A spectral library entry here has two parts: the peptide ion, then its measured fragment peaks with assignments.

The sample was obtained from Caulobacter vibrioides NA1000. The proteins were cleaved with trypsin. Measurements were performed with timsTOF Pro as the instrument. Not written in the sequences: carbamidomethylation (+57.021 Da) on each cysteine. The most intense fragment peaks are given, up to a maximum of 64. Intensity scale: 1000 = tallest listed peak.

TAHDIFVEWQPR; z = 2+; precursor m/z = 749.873
253.102 = 35;
310.154 = 77 <b3>;
317.079 = 32;
332.194 = 84;
333.160 = 36;
376.182 = 53;
400.225 = 40 <y3>;
413.205 = 37;
425.177 = 142 <b4>;
438.202 = 30;
445.273 = 68;
499.286 = 49;
538.264 = 343 <b5>;
546.707 = 31;
555.252 = 34;
564.252 = 38;
570.218 = 30;
575.798 = 35;
581.799 = 32;
586.311 = 131 <y4>;
615.281 = 59;
631.355 = 39;
633.314 = 50;
636.301 = 49;
637.302 = 63;
653.330 = 51;
663.835 = 300 <y10^2>;
669.288 = 31;
681.837 = 37;
685.328 = 81 <b6>;
693.361 = 35;
699.409 = 38;
700.350 = 45;
707.047 = 39;
715.349 = 227 <y5>;
733.829 = 53;
741.339 = 87;
742.344 = 147;
756.311 = 146;
761.457 = 31;
769.358 = 34;
784.399 = 70 <b7>;
805.319 = 33;
812.503 = 44;
814.417 = 207 <y6>;
814.446 = 37;
850.368 = 38;
913.430 = 72 <b8>;
961.488 = 285 <y7>;
972.525 = 85;
987.529 = 59;
998.435 = 31;
1020.480 = 41;
1072.543 = 49;
1074.599 = 39;
1075.571 = 51;
1086.552 = 38;
1099.507 = 39 <b9>;
1190.607 = 112;
1327.656 = 136;
1480.714 = 168;
1498.749 = 1000 <prec>;
1499.704 = 913;
1500.652 = 157
Assignment confidence: 99%

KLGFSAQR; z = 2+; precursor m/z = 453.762
224.173 = 20 <b2-18>;
242.186 = 20 <b2>;
268.141 = 25;
269.116 = 11;
286.147 = 30 <y2-17>;
299.204 = 11 <b3>;
303.173 = 15 <y2>;
304.180 = 16;
304.663 = 10 <y5^2>;
317.161 = 13;
345.155 = 11;
345.195 = 13;
363.165 = 25 <int(GFSA)>;
374.218 = 13 <y3>;
436.189 = 14;
444.213 = 17 <y4-17>;
448.253 = 13;
461.248 = 126 <y4>;
484.323 = 13;
498.311 = 14;
499.310 = 14;
500.323 = 14;
608.317 = 83 <y5>;
615.329 = 10;
615.346 = 11;
623.315 = 21;
633.285 = 12;
647.329 = 51 <y6-18>;
648.306 = 18 <y6-17>;
665.336 = 1000 <y6>;
759.406 = 16;
760.398 = 34;
760.414 = 17 <y7-18>;
761.357 = 22;
778.396 = 12;
778.419 = 536 <y7>;
788.410 = 48;
788.413 = 42;
789.397 = 43;
871.476 = 26;
888.490 = 102;
906.514 = 199 <prec>
Assignment confidence: 99%

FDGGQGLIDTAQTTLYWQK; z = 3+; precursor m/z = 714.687
258.145 = 96 <y2-17>;
275.171 = 114 <y2>;
377.138 = 84;
461.249 = 606 <y3>;
493.733 = 118;
494.227 = 171;
499.205 = 111;
505.200 = 197 <b5>;
510.225 = 198;
511.215 = 236;
525.777 = 151;
526.307 = 108;
526.677 = 88;
529.249 = 343;
530.755 = 94;
536.568 = 96;
560.792 = 163 <y9-18^2>;
604.721 = 85;
609.285 = 92;
609.973 = 95;
612.304 = 91;
624.314 = 1000 <y4>;
630.308 = 109;
630.414 = 97;
635.317 = 93;
641.321 = 241;
643.806 = 148;
645.287 = 115;
647.310 = 328 <a7>;
652.750 = 89;
658.303 = 206;
659.279 = 92;
660.820 = 130;
667.806 = 87;
674.260 = 118;
675.309 = 543 <b7>;
685.330 = 173;
696.672 = 108;
703.341 = 119;
711.354 = 135;
718.890 = 88;
725.866 = 243 <y12-17^2>;
732.357 = 91;
737.407 = 556 <y5>;
770.372 = 148 <b8-18>;
771.364 = 181 <b8-17>;
775.373 = 142;
788.395 = 164 <b8>;
826.725 = 114;
838.448 = 871 <y6>;
874.919 = 180;
903.425 = 242 <b9>;
903.473 = 109 <y16-17^2>;
939.495 = 389 <y7>;
987.472 = 89;
1050.550 = 137;
1067.547 = 94 <y8>;
1068.535 = 85;
1075.507 = 138 <b11>;
1138.580 = 171 <y9>;
1222.614 = 100 <y10-17>;
1787.853 = 118;
1926.980 = 140;
2145.024 = 372
Assignment confidence: 99%

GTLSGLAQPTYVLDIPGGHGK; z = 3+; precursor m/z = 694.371
254.146 = 104 <b3-18>;
254.153 = 104;
286.137 = 105;
341.185 = 70 <b4-18>;
344.158 = 52;
349.160 = 76 <int(PGGH)>;
359.192 = 59 <b4>;
369.178 = 78;
406.186 = 79 <int(PGGHG)>;
416.217 = 52 <b5>;
425.201 = 74;
429.229 = 82;
439.224 = 94;
455.237 = 107 <y5>;
457.243 = 104;
461.236 = 74;
466.271 = 61;
467.195 = 56;
469.238 = 57;
488.253 = 67;
500.281 = 53;
511.286 = 58 <b6-18>;
512.251 = 61;
512.283 = 115;
528.266 = 73;
536.784 = 57;
543.260 = 84;
545.311 = 87;
547.308 = 113;
552.289 = 1000 <y6>;
564.790 = 53;
574.328 = 98 <int(PTYVL)>;
589.285 = 108;
607.828 = 73;
641.816 = 69;
657.320 = 55;
659.394 = 92;
660.340 = 112;
660.388 = 74;
665.372 = 180 <y7>;
666.385 = 127;
689.351 = 103 <int(PTYVLD)>;
692.341 = 93;
715.392 = 52;
720.114 = 85;
728.399 = 105 <b8>;
730.434 = 139;
731.377 = 214;
735.902 = 55;
737.354 = 51;
741.393 = 51 <y14^2>;
780.403 = 340 <y8>;
794.400 = 55;
858.471 = 410;
893.480 = 372 <y9>;
905.978 = 80;
942.518 = 78;
970.471 = 54;
971.556 = 124;
992.555 = 231 <y10>;
1155.608 = 63 <y11>;
1353.702 = 177;
1353.724 = 247 <y13>;
1721.926 = 159
Assignment confidence: 99%

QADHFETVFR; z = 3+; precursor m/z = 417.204
212.122 = 44;
225.099 = 50 <int(DH-28)>;
249.125 = 46;
253.093 = 88 <int(DH)>;
263.077 = 45;
273.121 = 66;
277.127 = 53;
277.620 = 51;
279.103 = 46;
287.149 = 156;
291.124 = 51 <b5-18^2>;
297.123 = 133 <b3-18>;
305.158 = 117 <y2-17>;
322.185 = 619 <y2>;
324.130 = 171 <int(ADH)>;
334.140 = 68;
342.148 = 43;
352.123 = 58;
356.147 = 63 <b6-17^2>;
357.154 = 49;
360.147 = 51;
370.167 = 43;
378.158 = 45;
386.223 = 92;
389.158 = 84;
390.166 = 44;
396.171 = 70;
397.656 = 46;
400.161 = 56 <int(DHF)>;
406.181 = 128;
407.168 = 718;
421.254 = 486 <y3>;
424.188 = 53;
434.181 = 222 <b4-18>;
435.162 = 746 <b4-17>;
456.202 = 51 <b8-17^2>;
466.166 = 45;
471.260 = 54;
474.232 = 56;
478.279 = 105;
504.293 = 120 <y4-18>;
521.764 = 46;
522.303 = 1000 <y4>;
536.223 = 46;
554.231 = 252;
561.269 = 56 <y9^2>;
574.306 = 50;
581.251 = 71 <b5-18>;
582.233 = 398 <b5-17>;
589.313 = 45;
617.789 = 50;
633.342 = 53 <y5-18>;
634.338 = 107;
651.345 = 615 <y5>;
666.287 = 45;
683.273 = 88;
711.274 = 315 <b6-17>;
713.278 = 97;
780.400 = 103 <y6-18>;
794.313 = 75;
795.312 = 126;
798.417 = 418 <y6>;
799.437 = 65;
935.473 = 185 <y7>
Assignment confidence: 99%